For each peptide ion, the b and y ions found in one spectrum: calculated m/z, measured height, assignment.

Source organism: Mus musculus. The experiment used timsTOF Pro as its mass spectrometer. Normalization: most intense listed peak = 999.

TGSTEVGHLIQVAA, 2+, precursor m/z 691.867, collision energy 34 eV
(388.219, 511) <y4>
(476.199, 988) <b5>
(575.267, 233) <b6>
(632.289, 377) <b7>
(769.348, 477) <b8>
(808.468, 599) <y8>
(882.432, 544) <b9>
(907.536, 633) <y9>
(995.516, 999) <b10>
(1036.579, 666) <y10>

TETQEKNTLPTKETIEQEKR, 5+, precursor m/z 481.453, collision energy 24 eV
(303.214, 182) <y2>
(332.145, 108) <b3>
(345.182, 107) <y5++>
(401.725, 125) <y6++>
(416.196, 143) <b7++>
(432.257, 169) <y3>
(452.248, 186) <y7++>
(460.204, 82) <b4>
(466.720, 145) <b8++>
(516.770, 128) <y8++>
(523.262, 84) <b9++>
(560.315, 166) <y4>
(571.788, 136) <b10++>
(580.817, 278) <y9++>
(589.246, 163) <b5>
(631.341, 430) <y10++>
(679.867, 999) <y11++>
(686.359, 130) <b12++>
(689.358, 376) <y5>
(717.341, 76) <b6>
(736.409, 77) <y12++>
(750.881, 110) <b13++>
(786.933, 64) <y13++>
(801.404, 89) <b14++>
(802.442, 195) <y6>
(831.384, 161) <b7>
(843.955, 49) <y14++>
(857.947, 61) <b15++>
(903.489, 159) <y7>
(908.002, 90) <y15++>
(922.468, 79) <b16++>
(932.432, 89) <b8>
(1032.532, 145) <y8>
(1045.516, 90) <b9>

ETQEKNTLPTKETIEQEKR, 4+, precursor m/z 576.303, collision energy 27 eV
(303.214, 440) <y2>
(345.182, 451) <y5++>
(359.156, 190) <b3>
(416.196, 302) <b7++>
(432.257, 374) <y3>
(452.248, 302) <y7++>
(516.770, 630) <y8++>
(560.315, 200) <y4>
(571.788, 297) <b10++>
(580.817, 379) <y9++>
(631.341, 343) <y10++>
(679.867, 999) <y11++>
(689.358, 323) <y5>
(736.409, 225) <y12++>
(802.442, 261) <y6>
(831.384, 415) <b7>
(843.955, 261) <y14++>
(871.944, 256) <b15++>
(903.489, 256) <y7>
(944.468, 108) <b8>
(1032.532, 123) <y8>

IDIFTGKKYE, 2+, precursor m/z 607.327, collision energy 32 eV
(311.124, 242) <y2>
(342.202, 245) <b3>
(439.219, 198) <y3>
(489.271, 311) <b4>
(567.314, 256) <y4>
(590.318, 297) <b5>
(624.335, 449) <y5>
(647.340, 228) <b6>
(725.383, 999) <y6>
(775.435, 129) <b7>
(872.451, 721) <y7>
(903.530, 160) <b8>
(985.535, 457) <y8>
(1066.593, 102) <b9>
(1100.562, 228) <y9>

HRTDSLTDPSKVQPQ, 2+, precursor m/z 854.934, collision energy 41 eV
(372.188, 615) <y3>
(510.242, 406) <b4>
(597.274, 527) <b5>
(686.383, 582) <y6>
(710.358, 362) <b6>
(783.436, 999) <y7>
(898.463, 263) <y8>
(926.433, 670) <b8>
(999.511, 659) <y9>

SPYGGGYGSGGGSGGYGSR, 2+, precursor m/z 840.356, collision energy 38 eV
(319.172, 377) <y3>
(348.155, 588) <b3>
(405.177, 566) <b4>
(462.198, 721) <b5>
(519.220, 511) <b6>
(596.279, 466) <y6>
(682.283, 866) <b7>
(683.311, 422) <y7>
(739.305, 533) <b8>
(740.332, 200) <y8>
(797.354, 377) <y9>
(826.337, 666) <b9>
(854.375, 655) <y10>
(883.358, 621) <b10>
(940.380, 300) <b11>
(941.407, 366) <y11>
(997.401, 133) <b12>
(998.429, 888) <y12>
(1084.433, 999) <b13>

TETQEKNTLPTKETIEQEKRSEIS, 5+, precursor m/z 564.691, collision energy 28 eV
(296.158, 256) <y5++>
(332.145, 165) <b3>
(360.206, 252) <y6++>
(416.196, 347) <b7++>
(460.204, 351) <b4>
(466.720, 405) <b8++>
(488.757, 210) <y8++>
(553.278, 285) <y9++>
(589.246, 219) <b5>
(591.310, 297) <y5>
(609.820, 433) <y10++>
(622.312, 256) <b11++>
(660.344, 384) <y11++>
(686.359, 239) <b12++>
(717.341, 78) <b6>
(719.405, 289) <y6>
(724.865, 660) <y12++>
(788.912, 363) <y13++>
(801.404, 178) <b14++>
(831.384, 215) <b7>
(839.436, 223) <y14++>
(848.447, 528) <y7>
(887.963, 999) <y15++>
(932.432, 578) <b8>
(944.505, 301) <y16++>
(976.506, 334) <y8>
(1045.516, 132) <b9>
(1052.050, 235) <y18++>

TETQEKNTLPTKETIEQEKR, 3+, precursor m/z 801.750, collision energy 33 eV
(303.214, 718) <y2>
(332.145, 490) <b3>
(345.182, 590) <y5++>
(460.204, 248) <b4>
(523.262, 530) <b9++>
(560.315, 516) <y4>
(580.817, 369) <y9++>
(589.246, 496) <b5>
(679.867, 396) <y11++>
(686.359, 999) <b12++>
(689.358, 442) <y5>
(736.409, 416) <y12++>
(750.881, 402) <b13++>
(801.404, 691) <b14++>
(831.384, 389) <b7>
(843.955, 235) <y14++>
(857.947, 369) <b15++>
(903.489, 168) <y7>
(908.002, 563) <y15++>
(932.432, 523) <b8>
(972.523, 463) <y16++>
(1032.532, 442) <y8>
(1036.553, 516) <y17++>
(1045.516, 141) <b9>
(1051.018, 342) <b18++>
(1087.077, 402) <y18++>

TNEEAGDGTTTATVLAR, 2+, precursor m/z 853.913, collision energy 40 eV
(345.140, 377) <b3>
(359.240, 764) <y3>
(458.309, 907) <y4>
(474.183, 652) <b4>
(545.220, 489) <b5>
(559.356, 92) <y5>
(602.242, 938) <b6>
(630.393, 999) <y6>
(717.269, 428) <b7>
(731.441, 550) <y7>
(774.290, 500) <b8>
(832.489, 479) <y8>
(933.536, 550) <y9>
(976.385, 571) <b10>
(990.558, 357) <y10>